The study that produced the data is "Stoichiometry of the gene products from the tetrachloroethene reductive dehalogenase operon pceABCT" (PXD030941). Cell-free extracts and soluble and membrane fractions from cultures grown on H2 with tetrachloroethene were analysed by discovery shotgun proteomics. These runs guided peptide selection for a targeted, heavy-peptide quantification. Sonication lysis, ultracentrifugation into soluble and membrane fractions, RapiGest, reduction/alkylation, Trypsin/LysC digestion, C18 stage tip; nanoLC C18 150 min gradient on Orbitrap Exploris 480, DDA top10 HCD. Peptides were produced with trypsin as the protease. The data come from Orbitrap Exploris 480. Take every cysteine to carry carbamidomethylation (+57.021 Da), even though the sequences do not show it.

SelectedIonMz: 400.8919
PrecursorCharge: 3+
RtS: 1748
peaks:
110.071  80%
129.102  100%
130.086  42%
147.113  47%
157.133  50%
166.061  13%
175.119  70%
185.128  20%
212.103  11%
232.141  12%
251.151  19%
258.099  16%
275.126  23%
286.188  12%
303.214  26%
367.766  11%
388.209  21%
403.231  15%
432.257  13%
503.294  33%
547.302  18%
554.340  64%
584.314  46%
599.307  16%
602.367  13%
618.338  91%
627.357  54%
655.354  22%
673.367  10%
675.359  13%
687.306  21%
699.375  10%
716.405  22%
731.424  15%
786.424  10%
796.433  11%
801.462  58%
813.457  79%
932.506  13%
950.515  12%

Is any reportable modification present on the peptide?
No, none.

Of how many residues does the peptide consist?
10 residues long.

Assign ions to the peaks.
- H immonium, 110.071
- y_1, 175.119
- b_2, 251.151
- y_2-NH3, 286.188
- y_2, 303.214
- b_3, 388.209
- y_3, 432.257
- y_4, 503.294
- b_5, 599.307
- y_5, 602.367
- y_6-NH3, 699.375
- y_6, 716.405
- y_7-NH3, 796.433
- y_7, 813.457
- y_8-H2O, 932.506
- y_8, 950.515

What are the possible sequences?
IHHPNVAEKR, 99%

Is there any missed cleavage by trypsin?
1 missed, following K9.

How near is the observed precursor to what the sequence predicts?
Calculated m/z: 400.8914; error: +1.3 ppm.

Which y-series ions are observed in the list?
y1, y2, y3, y4, y5, y6, y7 and y8.

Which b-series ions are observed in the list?
b2, b3 and b5.